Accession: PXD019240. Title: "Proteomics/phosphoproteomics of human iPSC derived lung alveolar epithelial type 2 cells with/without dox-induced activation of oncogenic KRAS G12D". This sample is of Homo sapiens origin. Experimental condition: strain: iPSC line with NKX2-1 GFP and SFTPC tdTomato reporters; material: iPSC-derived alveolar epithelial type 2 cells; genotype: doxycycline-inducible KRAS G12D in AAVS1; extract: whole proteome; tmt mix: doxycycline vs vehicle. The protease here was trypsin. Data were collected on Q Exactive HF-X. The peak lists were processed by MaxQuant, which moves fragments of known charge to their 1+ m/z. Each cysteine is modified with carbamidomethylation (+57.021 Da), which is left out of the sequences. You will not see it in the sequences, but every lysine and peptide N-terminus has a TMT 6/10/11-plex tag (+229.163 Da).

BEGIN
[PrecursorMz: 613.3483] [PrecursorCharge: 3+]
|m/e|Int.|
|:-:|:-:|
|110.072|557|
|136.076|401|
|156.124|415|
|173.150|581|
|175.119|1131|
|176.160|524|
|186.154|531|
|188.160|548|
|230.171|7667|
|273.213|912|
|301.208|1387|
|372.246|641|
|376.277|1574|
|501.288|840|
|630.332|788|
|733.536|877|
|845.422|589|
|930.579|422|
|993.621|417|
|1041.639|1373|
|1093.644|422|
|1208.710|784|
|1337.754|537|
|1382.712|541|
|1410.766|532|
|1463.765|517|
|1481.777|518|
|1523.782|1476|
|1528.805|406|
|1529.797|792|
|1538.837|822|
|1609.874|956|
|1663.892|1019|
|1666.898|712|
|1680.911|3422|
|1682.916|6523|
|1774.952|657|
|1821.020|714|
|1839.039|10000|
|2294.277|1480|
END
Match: AAEETNMEKK
Probability: 99%
Elemental formula: C70[13C]12H139N16[15N]3O25S
Mass error: +0.4 ppm
Bonds covered: 7 of 9
From protein: LIM domain and actin-binding protein 1 (LIMA1, Q9UHB6)
Protein positions: 44-53
Peak identities: 376.277 y1, 733.536 y2, 993.621 y4, 1208.710 y6, 1337.754 y7, 301.208 b1, 372.246 b2, 501.288 b3, 630.332 b4, 845.422 b6, 273.213 a1, 230.171 intact tag